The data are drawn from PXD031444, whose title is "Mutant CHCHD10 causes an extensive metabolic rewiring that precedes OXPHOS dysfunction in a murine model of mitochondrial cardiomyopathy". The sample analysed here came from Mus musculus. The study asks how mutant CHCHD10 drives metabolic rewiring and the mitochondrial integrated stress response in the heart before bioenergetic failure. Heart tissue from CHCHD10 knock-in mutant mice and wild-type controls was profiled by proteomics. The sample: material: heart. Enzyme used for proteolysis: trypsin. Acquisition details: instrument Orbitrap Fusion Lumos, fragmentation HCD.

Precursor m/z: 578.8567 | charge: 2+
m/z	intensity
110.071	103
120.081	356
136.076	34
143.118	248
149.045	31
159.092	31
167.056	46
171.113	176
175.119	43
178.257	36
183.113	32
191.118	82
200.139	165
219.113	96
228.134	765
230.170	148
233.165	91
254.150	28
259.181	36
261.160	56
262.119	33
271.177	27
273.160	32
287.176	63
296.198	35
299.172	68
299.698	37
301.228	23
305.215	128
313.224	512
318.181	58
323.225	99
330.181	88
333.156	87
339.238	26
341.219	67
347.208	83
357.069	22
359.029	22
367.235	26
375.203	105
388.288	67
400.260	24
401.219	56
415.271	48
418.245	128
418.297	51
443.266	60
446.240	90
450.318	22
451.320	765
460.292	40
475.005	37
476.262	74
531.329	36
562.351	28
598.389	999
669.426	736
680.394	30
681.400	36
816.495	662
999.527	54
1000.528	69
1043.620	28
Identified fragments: y2+ = 598.389; b3+ = 228.134; y1+ = 451.320; y3+ = 669.426; y4+ = 816.495; a4+ = 313.224; imm(F) = 120.081; a2+ = 143.118; b2+ = 171.113; a3+ = 200.139; cleaved tag = 305.215; internal GGIF = 375.203; internal FA = 219.113; internal IF-CO = 233.165; internal FA-CO = 191.118; b4+ = 341.219; internal GIF = 318.181; internal IF = 261.160; y7+ = 1043.620
First choice: IGGIFAFK[TMTpro] (almost certain, 99%)
Explained intensity: 73%
Cleavages seen: 7 of 7
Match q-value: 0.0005
Species: Mus musculus
Precursor neutral mass: 1155.699 Da